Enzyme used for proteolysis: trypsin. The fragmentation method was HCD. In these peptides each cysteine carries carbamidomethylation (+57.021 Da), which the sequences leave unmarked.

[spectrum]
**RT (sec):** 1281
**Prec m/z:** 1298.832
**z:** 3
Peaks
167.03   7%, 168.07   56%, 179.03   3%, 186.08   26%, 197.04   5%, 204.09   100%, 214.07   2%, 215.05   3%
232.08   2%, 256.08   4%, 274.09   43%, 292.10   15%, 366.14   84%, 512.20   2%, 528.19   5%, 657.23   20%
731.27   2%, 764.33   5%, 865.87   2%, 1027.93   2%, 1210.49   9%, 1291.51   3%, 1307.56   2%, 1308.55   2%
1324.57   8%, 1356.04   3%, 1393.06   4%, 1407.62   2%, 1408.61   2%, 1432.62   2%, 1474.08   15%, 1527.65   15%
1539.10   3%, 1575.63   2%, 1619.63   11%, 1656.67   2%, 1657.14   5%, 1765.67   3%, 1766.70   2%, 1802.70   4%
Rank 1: unknown
Measured neutral mass: 3893.474 Da